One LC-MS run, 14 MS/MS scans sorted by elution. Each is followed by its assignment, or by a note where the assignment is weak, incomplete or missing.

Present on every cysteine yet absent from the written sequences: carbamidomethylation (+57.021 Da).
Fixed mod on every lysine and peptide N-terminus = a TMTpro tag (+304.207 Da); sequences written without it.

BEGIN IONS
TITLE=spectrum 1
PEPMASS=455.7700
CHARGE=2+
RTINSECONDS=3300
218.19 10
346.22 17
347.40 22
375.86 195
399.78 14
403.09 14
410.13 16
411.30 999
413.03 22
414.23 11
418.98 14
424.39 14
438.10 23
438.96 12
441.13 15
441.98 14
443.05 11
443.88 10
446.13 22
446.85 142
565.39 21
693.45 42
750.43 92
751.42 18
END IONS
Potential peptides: {"FIGAGAA": "60%"}
Fragment annotation:
* 446.85 = parent-18(2+)
* 750.43 = b(5)
* 693.45 = b(4)
* 565.39 = b(2)
* 751.42 = b(5)+i

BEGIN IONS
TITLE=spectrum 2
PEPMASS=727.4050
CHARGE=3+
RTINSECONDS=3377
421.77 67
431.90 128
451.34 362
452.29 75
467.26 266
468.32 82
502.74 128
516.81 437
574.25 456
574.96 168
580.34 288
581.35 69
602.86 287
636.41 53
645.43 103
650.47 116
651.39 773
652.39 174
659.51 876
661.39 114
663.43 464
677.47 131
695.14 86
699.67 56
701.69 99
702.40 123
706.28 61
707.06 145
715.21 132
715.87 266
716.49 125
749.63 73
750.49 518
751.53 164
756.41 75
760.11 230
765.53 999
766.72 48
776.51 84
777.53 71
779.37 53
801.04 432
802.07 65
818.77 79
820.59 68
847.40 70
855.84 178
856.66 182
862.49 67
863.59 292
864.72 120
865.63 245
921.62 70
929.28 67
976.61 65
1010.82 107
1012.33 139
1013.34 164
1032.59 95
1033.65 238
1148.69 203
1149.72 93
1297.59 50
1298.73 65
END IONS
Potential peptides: {"YPHCAVN[+0.9840]GLLVAEK": "99%"}
Theoretical neutral mass: 2179.1957 Da; Explained intensity: 71%; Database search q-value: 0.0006
Fragment annotation:
* 765.53 = b(11)(2+)
* 659.51 = b(9)(2+)
* 651.39 = y(3)
* 750.49 = y(4)
* 574.25 = b(7)(2+)
* 516.81 = b(6)(2+)
* 801.04 = b(12)(2+)
* 451.34 = y(1)
* 863.59 = y(5)
* 580.34 = y(2)
* 602.86 = b(8)(2+)
* 715.87 = b(10)(2+)
* 467.26 = b(5)(2+)
* 865.63 = b(13)(2+)
* 1033.65 = y(7)
* 1148.69 = y(8)
* 652.39 = y(3)+i
* 574.96 = y(8)(2+)
* 751.53 = y(4)+i
* 707.06 = b(10)-18(2+)
* 431.90 = b(4)(2+)
* 702.40 = b(3)
* 864.72 = y(5)+i
* 650.47 = b(9)-18(2+)
* 1032.59 = b(6)
* 1149.72 = y(8)+i
* 452.29 = y(1)+i
* 756.41 = b(11)-18(2+)
* 581.35 = y(2)+i
* 862.49 = b(4)
* 976.61 = y(6)

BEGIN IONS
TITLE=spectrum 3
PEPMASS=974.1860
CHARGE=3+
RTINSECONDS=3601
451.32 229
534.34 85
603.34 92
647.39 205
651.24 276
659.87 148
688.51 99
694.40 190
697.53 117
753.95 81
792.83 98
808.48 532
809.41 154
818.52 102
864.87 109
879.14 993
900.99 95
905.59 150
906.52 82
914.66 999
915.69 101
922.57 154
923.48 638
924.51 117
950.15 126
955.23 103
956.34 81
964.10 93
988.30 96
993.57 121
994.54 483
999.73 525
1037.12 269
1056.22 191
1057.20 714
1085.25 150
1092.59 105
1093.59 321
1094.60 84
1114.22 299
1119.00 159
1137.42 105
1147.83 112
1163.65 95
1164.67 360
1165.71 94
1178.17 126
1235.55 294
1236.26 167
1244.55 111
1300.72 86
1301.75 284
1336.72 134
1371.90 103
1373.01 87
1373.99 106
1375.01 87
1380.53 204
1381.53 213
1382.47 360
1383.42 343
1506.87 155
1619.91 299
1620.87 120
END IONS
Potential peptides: {"QTIGNSCGTIGLIHAVAN[+0.9840]NQDK": "65%", "QTIGNSCGTIGLIHAVANN[+0.9840]QDK": "35%"}
The site of the modification is ambiguous.
Fragment annotation (first sequence):
* 914.66 = b(15)(2+)
* 879.14 = b(14)(2+)
* 1057.20 = b(18)(2+)
* 923.48 = y(5)
* 808.48 = y(4)
* 999.73 = b(17)(2+)
* 994.54 = y(6)
* 1164.67 = y(8)
* 1093.59 = y(7)
* 1114.22 = b(19)(2+)
* 1619.91 = b(13)
* 1301.75 = y(9)
* 451.32 = y(1)
* 647.39 = b(3)
* 694.40 = y(3)
* 1506.87 = b(12)
* 809.41 = y(4)+i
* 905.59 = b(6) or b(15)-18(2+)
* 1336.72 = b(10)
* 1178.17 = b(20)(2+)
* 1620.87 = b(13)+i
* 924.51 = y(5)+i
* 697.53 = b(11)(2+)
* 1244.55 = y(21)(2+)
* 955.23 = b(16)-18(2+)
* 818.52 = b(5)
* 688.51 = b(11)-18(2+)
* 792.83 = y(12)(2+)
* 1165.71 = y(8)+i
* 964.10 = b(16)(2+)
* 534.34 = b(2)
* 753.95 = b(12)(2+)

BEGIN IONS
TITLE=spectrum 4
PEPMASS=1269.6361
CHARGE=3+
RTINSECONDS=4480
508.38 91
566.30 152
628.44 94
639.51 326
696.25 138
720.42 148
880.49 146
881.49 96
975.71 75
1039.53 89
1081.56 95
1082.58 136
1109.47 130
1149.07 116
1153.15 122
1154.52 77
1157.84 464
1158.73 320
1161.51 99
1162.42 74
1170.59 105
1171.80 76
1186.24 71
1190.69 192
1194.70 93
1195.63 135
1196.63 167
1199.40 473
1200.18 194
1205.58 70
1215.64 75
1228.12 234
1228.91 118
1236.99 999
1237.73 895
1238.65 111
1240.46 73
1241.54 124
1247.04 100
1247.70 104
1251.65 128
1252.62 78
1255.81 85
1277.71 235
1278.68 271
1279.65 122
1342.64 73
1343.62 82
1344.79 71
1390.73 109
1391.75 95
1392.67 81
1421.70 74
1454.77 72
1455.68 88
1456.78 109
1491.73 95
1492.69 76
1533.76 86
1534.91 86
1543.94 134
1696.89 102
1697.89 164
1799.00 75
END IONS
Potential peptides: {"NFPPSQDASGDLYTTSSQLTLPATQCPDGK as its M+2 isotope": "85%"}
Theoretical neutral mass: 3803.8809 Da; Explained intensity: 32%; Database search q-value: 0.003
Fragment annotation:
* 1199.40 = b(20)-18(2+)
* 1157.84 = b(19)(2+)
* 639.51 = y(9)(2+)
* 1277.71 = y(9)
* 566.30 = b(2)
* 720.42 = y(4)
* 880.49 = y(5)
* 1109.47 = y(7)
* 1390.73 = y(10)
* 1696.89 = b(13)
* 1161.51 = b(8)
* 881.49 = y(5)+i
* 1391.75 = y(10)+i
* 1491.73 = y(11)
* 508.38 = y(2)
* 1533.76 = b(12)
* 1534.91 = b(12)+i
* 1255.81 = b(21)-18(2+)
* 1492.69 = y(11)+i
* 975.71 = b(6)
* 1162.42 = b(8)+i

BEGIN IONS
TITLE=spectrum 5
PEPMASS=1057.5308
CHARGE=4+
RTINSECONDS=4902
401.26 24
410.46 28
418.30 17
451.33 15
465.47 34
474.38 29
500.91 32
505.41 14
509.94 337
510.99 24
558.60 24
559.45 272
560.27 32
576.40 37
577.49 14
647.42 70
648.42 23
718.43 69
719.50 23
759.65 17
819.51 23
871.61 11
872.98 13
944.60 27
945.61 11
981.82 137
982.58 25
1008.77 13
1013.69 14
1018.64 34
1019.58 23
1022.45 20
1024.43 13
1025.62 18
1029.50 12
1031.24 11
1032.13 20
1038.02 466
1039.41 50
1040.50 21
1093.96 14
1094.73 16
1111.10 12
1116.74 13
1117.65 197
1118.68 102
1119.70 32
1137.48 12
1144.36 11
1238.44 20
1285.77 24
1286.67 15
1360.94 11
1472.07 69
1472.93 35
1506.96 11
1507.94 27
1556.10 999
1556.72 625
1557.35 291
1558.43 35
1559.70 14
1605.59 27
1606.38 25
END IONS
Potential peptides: {"LSAAATQAVPAPNQQPEVFCNQIFINNEWHDAVSR": "90%"}
Theoretical neutral mass: 4226.0928 Da; Explained intensity: 51%; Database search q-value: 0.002
Fragment annotation:
* 1556.10 = y(26)(2+)
* 509.94 = b(8)(2+)
* 559.45 = b(9)(2+)
* 1117.65 = b(9)
* 981.82 = y(24)(3+) or b(17)-17(2+)
* 1118.68 = b(9)+i
* 647.42 = b(4)
* 718.43 = b(5)
* 576.40 = b(3)
* 1018.64 = b(8)
* 1285.77 = b(11)
* 819.51 = b(6)
* 719.50 = b(5)+i
* 648.42 = b(4)+i
* 1019.58 = b(8)+i
* 418.30 = b(1)
* 1286.67 = b(11)+i
* 577.49 = b(3)+i

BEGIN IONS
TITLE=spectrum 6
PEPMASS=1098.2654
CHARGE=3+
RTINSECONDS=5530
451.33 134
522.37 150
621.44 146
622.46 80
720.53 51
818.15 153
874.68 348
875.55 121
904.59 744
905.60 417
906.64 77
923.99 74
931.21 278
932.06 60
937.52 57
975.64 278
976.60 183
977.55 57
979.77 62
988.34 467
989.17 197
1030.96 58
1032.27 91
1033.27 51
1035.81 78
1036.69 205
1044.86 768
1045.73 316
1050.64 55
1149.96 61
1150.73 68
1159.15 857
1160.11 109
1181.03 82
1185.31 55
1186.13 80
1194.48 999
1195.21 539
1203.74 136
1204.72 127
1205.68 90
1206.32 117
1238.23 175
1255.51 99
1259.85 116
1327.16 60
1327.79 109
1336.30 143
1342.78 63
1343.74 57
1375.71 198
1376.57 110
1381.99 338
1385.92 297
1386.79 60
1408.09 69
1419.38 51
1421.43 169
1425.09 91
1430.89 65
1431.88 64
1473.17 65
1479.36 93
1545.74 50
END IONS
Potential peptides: {"LTYAQHQEEDDLLN[+0.9840]LIDAPSVVAK as its M+1 isotope": "35%", "LTYAQ[+0.9840]HQEEDDLLNLIDAPSVVAK as its M+1 isotope": "30%", "LTYAQHQ[+0.9840]EEDDLLNLIDAPSVVAK as its M+1 isotope": "20%"}
Fragment annotation (first sequence):
* 1194.48 = b(18)(2+)
* 1159.15 = b(17)(2+)
* 1044.86 = b(15)(2+)
* 904.59 = y(6)
* 988.34 = b(14)(2+)
* 905.60 = y(6)+i
* 874.68 = b(12)(2+)
* 1385.92 = b(22)(2+)
* 975.64 = y(7)
* 931.21 = b(13)(2+)
* 976.60 = y(7)+i
* 1421.43 = b(23)(2+)
* 818.15 = b(11)(2+)
* 522.37 = y(2)
* 621.44 = y(3)
* 1336.30 = b(21)(2+)
* 1203.74 = y(9)
* 451.33 = y(1)
* 1204.72 = y(9)+i
* 1206.32 = y(19)(2+)
* 1327.16 = b(21)-18(2+)
* 720.53 = y(4)

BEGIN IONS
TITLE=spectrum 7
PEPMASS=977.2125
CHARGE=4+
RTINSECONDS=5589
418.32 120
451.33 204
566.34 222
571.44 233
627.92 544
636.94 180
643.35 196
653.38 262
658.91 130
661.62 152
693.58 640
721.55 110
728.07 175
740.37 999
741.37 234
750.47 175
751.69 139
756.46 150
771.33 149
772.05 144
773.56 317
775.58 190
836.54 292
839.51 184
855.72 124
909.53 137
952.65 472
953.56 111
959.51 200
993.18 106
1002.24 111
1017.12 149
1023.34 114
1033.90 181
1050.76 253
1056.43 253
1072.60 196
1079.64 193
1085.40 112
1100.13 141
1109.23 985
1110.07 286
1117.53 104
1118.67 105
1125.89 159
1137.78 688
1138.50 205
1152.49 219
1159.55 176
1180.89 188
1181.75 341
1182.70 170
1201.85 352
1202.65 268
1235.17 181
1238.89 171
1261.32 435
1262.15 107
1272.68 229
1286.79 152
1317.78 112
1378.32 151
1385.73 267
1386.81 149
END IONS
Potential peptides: {"VFDAGDYSLLCSGPSEN[+0.9840]GQTWTGGDFVSSDK": "95%"}
Theoretical neutral mass: 3904.8235 Da; Explained intensity: 51%
Fragment annotation:
* 740.37 = y(4)
* 1109.23 = y(18)(2+)
* 1137.78 = y(19)(2+)
* 693.58 = b(10)(2+)
* 952.65 = y(15)(2+)
* 1261.32 = y(21)(2+)
* 773.56 = b(11)(2+)
* 1385.73 = b(10)
* 653.38 = y(3)
* 741.37 = y(4)+i
* 1272.68 = b(9)
* 566.34 = y(2)
* 1152.49 = b(19)(2+)
* 451.33 = y(1)
* 1072.60 = b(7)
* 839.51 = y(5)
* 1159.55 = b(8)
* 1286.79 = b(21)-18(2+)
* 1386.81 = b(10)+i
* 1017.12 = y(16)(2+)
* 909.53 = b(6)
* 658.91 = y(10)(2+)
* 1317.78 = y(22)(2+)
* 1002.24 = b(16)(2+)
* 993.18 = b(16)-18(2+)

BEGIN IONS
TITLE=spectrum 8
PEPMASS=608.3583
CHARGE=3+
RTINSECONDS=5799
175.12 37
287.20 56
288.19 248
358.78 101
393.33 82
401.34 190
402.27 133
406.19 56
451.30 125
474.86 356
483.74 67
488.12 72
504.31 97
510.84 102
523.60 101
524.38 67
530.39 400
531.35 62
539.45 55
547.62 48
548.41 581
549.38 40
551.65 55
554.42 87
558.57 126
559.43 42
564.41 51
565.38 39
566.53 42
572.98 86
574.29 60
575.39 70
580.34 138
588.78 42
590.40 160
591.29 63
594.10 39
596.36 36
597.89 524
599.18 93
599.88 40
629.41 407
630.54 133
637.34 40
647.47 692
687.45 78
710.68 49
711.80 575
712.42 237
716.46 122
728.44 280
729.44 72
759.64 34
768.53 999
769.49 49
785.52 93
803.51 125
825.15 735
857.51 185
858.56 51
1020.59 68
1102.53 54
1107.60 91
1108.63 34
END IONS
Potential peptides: {"AQVLSYEVVELLR": "99%"}
Theoretical neutral mass: 1822.0525 Da; Explained intensity: 76%; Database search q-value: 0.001
Fragment annotation:
* 768.53 = b(11)(2+)
* 825.15 = b(12)(2+)
* 647.47 = b(9)(2+)
* 548.41 = b(7)(2+)
* 711.80 = b(10)(2+)
* 597.89 = b(8)(2+)
* 629.41 = y(5)
* 530.39 = y(4)
* 474.86 = b(6)-18(2+)
* 728.44 = y(6)
* 288.19 = y(2)
* 401.34 = y(3)
* 857.51 = y(7)
* 630.54 = y(5)+i
* 803.51 = b(5)
* 716.46 = b(4)
* 510.84 = y(8)(2+)
* 358.78 = b(4)(2+)
* 504.31 = b(2)
* 785.52 = b(5)-18
* 1107.60 = y(9)
* 554.42 = y(9)(2+)
* 729.44 = y(6)+i
* 575.39 = a(3)
* 1020.59 = y(8)
* 483.74 = b(6)(2+)
* 531.35 = y(4)+i
* 539.45 = b(7)-18(2+)
* 858.56 = y(7)+i
* 175.12 = y(1)
* 1108.63 = y(9)+i

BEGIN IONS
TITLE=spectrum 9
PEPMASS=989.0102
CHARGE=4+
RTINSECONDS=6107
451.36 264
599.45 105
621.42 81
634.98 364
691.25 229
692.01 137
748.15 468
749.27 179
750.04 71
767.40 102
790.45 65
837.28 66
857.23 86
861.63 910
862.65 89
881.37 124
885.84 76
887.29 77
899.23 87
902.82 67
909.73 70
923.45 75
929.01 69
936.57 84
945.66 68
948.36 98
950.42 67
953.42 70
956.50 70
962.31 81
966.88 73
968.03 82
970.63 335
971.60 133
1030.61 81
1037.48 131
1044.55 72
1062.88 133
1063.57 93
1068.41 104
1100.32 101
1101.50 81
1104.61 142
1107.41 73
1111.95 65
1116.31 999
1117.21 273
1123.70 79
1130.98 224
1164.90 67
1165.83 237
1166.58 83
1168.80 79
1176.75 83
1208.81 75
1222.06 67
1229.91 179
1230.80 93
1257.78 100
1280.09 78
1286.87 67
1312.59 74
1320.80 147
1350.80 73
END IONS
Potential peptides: {"TEAVFSEEALIQVPSDIPLQ[+0.9840]SAATLGVNPCTAYR": "45%", "TEAVFSEEALIQ[+0.9840]VPSDIPLQSAATLGVNPCTAYR": "15%", "TEAVFSEEALIQVPSDIPLQSAATLGVNPCTAYR as its M+1 isotope": "10%"}
Fragment annotation (first sequence):
* 1116.31 = b(18)(2+)
* 748.15 = b(11)(2+)
* 634.98 = b(9)(2+)
* 1229.91 = y(23)(2+)
* 1037.48 = y(9)
* 881.37 = y(7)
* 599.45 = b(8)(2+)
* 1068.41 = b(7) or y(20)(2+)
* 767.40 = y(6)
* 966.88 = y(18)(2+)
* 1286.87 = y(24)(2+)

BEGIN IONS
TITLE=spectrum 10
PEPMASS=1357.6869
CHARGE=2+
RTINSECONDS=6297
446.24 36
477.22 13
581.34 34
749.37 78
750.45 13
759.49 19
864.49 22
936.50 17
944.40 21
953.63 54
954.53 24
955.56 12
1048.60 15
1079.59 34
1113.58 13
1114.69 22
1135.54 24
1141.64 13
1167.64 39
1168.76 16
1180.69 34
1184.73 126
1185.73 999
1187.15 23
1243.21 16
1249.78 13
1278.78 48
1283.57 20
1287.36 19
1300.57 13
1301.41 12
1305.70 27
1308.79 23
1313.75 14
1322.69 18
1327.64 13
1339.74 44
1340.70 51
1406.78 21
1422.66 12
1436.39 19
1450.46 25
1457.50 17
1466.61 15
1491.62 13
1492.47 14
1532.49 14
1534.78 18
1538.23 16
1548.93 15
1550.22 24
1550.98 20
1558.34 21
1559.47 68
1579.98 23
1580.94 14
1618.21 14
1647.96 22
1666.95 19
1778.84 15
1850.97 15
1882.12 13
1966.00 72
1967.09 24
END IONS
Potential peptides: {"IYPEEMIQTGISAIDGMN[+0.9840]SIAR": "95%"}
Theoretical neutral mass: 2713.3627 Da; Explained intensity: 19%; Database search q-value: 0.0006
Fragment annotation:
* 749.37 = y(7)
* 1966.00 = b(15)
* 446.24 = y(4)
* 581.34 = b(2)
* 1180.69 = b(7)
* 1305.70 = y(13)
* 1135.54 = y(11)
* 1967.09 = b(15)+i
* 1308.79 = b(8)
* 1579.98 = b(11)
* 864.49 = y(8)
* 1647.96 = y(16)
* 1406.78 = y(14)
* 1666.95 = b(12)
* 1580.94 = b(11)+i
* 750.45 = y(7)+i

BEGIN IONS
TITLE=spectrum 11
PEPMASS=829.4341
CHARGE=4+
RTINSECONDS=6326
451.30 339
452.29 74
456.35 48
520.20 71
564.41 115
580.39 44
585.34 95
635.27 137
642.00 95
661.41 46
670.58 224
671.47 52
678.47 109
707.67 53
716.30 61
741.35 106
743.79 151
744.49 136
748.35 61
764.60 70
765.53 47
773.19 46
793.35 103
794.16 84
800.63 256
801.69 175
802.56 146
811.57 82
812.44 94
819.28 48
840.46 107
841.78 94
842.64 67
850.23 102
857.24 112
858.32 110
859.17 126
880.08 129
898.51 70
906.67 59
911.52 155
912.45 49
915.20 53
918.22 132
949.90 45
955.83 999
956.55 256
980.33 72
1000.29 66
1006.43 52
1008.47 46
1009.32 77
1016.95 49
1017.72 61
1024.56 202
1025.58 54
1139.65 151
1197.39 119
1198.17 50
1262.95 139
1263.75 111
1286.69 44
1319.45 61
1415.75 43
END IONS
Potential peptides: {"QEDAEEYLGFILN[+0.9840]GLHEEMLNLK": "90%"}
Theoretical neutral mass: 3313.7037 Da; Explained intensity: 22%; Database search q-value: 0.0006
Fragment annotation:
* 451.30 = y(1)
* 800.63 = b(11)(2+)
* 1262.95 = b(19)(2+)
* 1197.39 = b(18)(2+)
* 564.41 = y(2)
* 857.24 = b(12)(2+)
* 678.47 = y(3)
* 642.00 = b(8)(2+)
* 452.29 = y(1)+i
* 748.35 = b(4)
* 915.20 = y(13)(2+)
* 1006.43 = b(6)
* 661.41 = y(3)-17

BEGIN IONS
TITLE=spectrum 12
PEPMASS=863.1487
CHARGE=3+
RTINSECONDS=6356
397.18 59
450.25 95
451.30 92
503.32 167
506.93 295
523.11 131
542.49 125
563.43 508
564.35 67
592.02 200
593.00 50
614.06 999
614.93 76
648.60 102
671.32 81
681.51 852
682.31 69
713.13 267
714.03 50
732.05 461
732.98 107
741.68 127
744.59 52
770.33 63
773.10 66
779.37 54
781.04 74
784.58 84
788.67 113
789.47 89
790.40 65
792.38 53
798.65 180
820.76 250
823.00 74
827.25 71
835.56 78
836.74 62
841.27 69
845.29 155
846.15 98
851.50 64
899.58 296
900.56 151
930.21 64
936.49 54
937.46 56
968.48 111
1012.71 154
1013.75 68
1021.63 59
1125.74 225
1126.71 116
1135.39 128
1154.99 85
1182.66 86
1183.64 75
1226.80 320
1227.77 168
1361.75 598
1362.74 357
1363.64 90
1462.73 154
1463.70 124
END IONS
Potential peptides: {"VVPLADIITPN[+0.9840]QFEAELLSGR": "60%", "VVPLADIITPNQ[+0.9840]FEAELLSGR": "20%"}
The site of the modification is ambiguous.
Fragment annotation (first sequence):
* 614.06 = b(9)(2+)
* 681.51 = y(12)(2+)
* 1361.75 = y(12)
* 563.43 = b(8)(2+)
* 732.05 = y(13)(2+)
* 1362.74 = y(12)+i
* 1226.80 = b(9)
* 899.58 = b(6)
* 506.93 = b(7)(2+)
* 1125.74 = b(8)
* 1227.77 = b(9)+i
* 503.32 = b(2)
* 845.29 = y(15)(2+)
* 1462.73 = y(13)
* 1012.71 = b(7)
* 900.56 = b(6)+i
* 1135.39 = b(18)(2+)
* 1463.70 = y(13)+i
* 1126.71 = b(8)+i
* 788.67 = y(14)(2+)
* 784.58 = b(5)
* 1013.75 = b(7)+i
* 1021.63 = y(9)
* 779.37 = y(14)-18(2+)

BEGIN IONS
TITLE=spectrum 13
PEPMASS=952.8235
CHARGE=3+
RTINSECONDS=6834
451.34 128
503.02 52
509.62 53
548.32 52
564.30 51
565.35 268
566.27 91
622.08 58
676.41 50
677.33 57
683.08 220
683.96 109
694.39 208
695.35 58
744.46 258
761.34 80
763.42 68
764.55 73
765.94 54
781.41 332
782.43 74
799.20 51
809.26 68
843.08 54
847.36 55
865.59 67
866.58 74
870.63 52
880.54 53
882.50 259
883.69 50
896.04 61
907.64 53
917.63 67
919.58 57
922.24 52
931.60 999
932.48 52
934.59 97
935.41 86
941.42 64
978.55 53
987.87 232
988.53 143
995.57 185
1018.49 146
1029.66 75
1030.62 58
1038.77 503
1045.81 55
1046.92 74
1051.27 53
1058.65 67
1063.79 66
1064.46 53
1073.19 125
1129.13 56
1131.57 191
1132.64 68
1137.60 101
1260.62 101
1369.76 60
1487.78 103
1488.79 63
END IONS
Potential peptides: {"N[+0.9840]NNIDAAIENIENMLTSENK": "40%", "NNN[+0.9840]IDAAIENIENMLTSENK": "30%", "NN[+0.9840]NIDAAIENIENMLTSENK": "25%"}
The site of the modification is ambiguous.
Fragment annotation (first sequence):
* 931.60 = b(14)(2+)
* 1038.77 = b(16)(2+)
* 781.41 = y(4)
* 565.35 = y(2)
* 882.50 = y(5)
* 744.46 = b(11)(2+) or b(4)-17
* 987.87 = b(15)(2+)
* 694.39 = y(3)
* 1131.57 = b(8)
* 995.57 = y(6)
* 1018.49 = b(7)
* 451.34 = y(1)
* 1073.19 = b(17)-18(2+)
* 1487.78 = b(11)
* 1137.60 = b(18)-18(2+)
* 1260.62 = b(9)
* 566.27 = y(2)+i
* 761.34 = b(4)
* 782.43 = y(4)+i
* 763.42 = y(4)-18
* 1132.64 = b(8)+i
* 1488.79 = b(11)+i
* 1369.76 = y(9)
* 695.35 = y(3)+i
* 677.33 = y(3)-17
* 978.55 = y(6)-17
* 548.32 = y(2)-17
* 883.69 = y(5)+i
* 676.41 = y(3)-18

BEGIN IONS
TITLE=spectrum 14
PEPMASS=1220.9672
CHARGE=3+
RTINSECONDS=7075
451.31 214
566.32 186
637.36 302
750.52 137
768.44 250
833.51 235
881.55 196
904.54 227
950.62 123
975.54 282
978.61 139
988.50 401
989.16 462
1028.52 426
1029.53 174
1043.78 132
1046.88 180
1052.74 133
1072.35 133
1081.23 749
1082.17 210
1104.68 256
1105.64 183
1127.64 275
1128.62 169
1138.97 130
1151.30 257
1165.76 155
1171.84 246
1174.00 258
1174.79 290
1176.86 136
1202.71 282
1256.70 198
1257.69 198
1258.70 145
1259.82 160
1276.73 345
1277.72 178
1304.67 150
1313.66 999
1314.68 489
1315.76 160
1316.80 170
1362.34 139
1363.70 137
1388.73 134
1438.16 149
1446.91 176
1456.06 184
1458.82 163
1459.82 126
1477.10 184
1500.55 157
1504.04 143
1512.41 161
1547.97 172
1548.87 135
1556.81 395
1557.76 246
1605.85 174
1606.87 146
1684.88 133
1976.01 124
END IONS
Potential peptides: {"STNLLAAETASLEEQLQGWGEVM[+15.9949]LMADK as its M+1 isotope": "99%"}
Theoretical neutral mass: 3658.8719 Da; Explained intensity: 67%; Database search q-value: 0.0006
Fragment annotation:
* 1313.66 = y(9)
* 1081.23 = b(18)(2+)
* 1314.68 = y(9)+i
* 1028.52 = y(6)
* 988.50 = b(16)(2+)
* 1556.81 = y(11)
* 1276.73 = b(10)
* 637.36 = y(3)
* 975.54 = b(7)
* 1202.71 = b(20)(2+)
* 1127.64 = y(7)
* 1174.00 = b(19)(2+)
* 1104.68 = b(8)
* 768.44 = y(4)
* 1557.76 = y(11)+i
* 833.51 = b(5)
* 904.54 = b(6)
* 451.31 = y(1)
* 1256.70 = y(8)
* 881.55 = y(5)
* 566.32 = y(2)
* 1105.64 = b(8)+i
* 1277.72 = b(10)+i
* 1446.91 = b(24)(2+)
* 1605.85 = b(13)
* 1029.53 = y(6)+i
* 1547.97 = b(26)(2+)
* 1316.80 = b(22)(2+)
* 1128.62 = y(7)+i
* 1458.82 = b(12)-18
* 1512.41 = b(25)(2+)
* 1606.87 = b(13)+i
* 1363.70 = b(11)
* 1052.74 = b(17)(2+)
* 1684.88 = y(12)
* 1043.78 = b(17)-18(2+)
* 1976.01 = b(16)

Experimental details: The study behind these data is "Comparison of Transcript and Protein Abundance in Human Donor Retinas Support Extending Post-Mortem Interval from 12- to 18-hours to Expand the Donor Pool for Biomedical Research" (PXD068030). The sample analysed here came from Homo sapiens. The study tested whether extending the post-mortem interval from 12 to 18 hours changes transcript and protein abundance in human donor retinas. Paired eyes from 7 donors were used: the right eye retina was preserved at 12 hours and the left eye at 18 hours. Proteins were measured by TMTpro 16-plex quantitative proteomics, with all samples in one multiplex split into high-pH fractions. Conditions of this sample: material: retina (macular punch inferior to fovea); mixed in multiplex: post-mortem interval 12 h and 18 h, 7 donors; fraction: high pH fraction 27% acetonitrile. The proteins had been digested by trypsin. Spectra from Orbitrap Eclipse, fragmentation method CID. Low-resolution MS/MS; allow 0.5 m/z on fragment masses.